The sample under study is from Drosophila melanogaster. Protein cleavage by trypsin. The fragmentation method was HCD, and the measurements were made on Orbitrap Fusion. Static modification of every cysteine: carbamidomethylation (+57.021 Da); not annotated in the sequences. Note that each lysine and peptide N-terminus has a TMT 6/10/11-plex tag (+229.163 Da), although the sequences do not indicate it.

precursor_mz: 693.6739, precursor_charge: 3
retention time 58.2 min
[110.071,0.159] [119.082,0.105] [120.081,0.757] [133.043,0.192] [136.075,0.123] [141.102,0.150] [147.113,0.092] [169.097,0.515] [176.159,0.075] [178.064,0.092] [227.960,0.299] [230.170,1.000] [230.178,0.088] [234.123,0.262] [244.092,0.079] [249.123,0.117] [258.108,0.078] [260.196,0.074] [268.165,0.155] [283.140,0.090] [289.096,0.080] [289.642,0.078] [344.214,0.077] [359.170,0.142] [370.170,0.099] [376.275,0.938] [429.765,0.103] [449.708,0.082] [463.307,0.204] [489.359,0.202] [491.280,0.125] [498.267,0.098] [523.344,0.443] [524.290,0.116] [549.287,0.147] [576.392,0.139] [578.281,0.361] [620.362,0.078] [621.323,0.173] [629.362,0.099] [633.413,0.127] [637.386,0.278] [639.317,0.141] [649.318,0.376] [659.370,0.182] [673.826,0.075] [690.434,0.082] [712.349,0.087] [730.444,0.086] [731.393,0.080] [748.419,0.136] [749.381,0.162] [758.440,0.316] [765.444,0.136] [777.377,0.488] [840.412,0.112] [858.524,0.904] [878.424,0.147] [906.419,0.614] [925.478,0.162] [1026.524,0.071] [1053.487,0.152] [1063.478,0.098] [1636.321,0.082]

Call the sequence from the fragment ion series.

The precursor appears at m/z 693.6739 with charge 3+; its neutral mass is 2078.000 Da.

Beginning at water plus a proton (19.018), read the y ions from the C-terminus:
y1 376.275: +357.257 = K(+229.16)
y2 523.344: +147.069 = F
y3 637.386: +114.042 = N
y4 765.444: +128.058 = Q
y5 925.478: +160.034 = C(+57.02)
y6 1026.524: +101.046 = T
Step from the last y ion to MH+: 1052.48 = a gap that this step does not resolve

b series, N-terminal end first, starting from the mass of a proton (1.007):
b? 578.281: +577.274 = a gap that this step does not resolve
b? 649.318: +71.037 = A
b? 777.377: +128.059 = Q
b? 906.419: +129.042 = E
b? 1053.487: +147.068 = F

Combined: <577.274>AQEFTCQNFK. These steps give only the mass of each gap.

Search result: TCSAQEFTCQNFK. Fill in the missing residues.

[TMT6plex]-TC[Carbamidomethyl]S accounts for the 577.274 gap (calc. 577.273).
Calculated mass 2077.997 Da; observed 2078.000 Da.

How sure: 0.99
What each peak is:
376.275,y1
523.344,y2
637.386,y3
765.444,y4
925.478,y5
1026.524,y6
578.281,b3
649.318,b4
777.377,b5
906.419,b6
1053.487,b7
620.362,y3-17
748.419,y4-17
621.323,a4
749.381,a5
878.424,a6
120.081,immonium F
133.043,immonium C(cam)
230.170,tag ion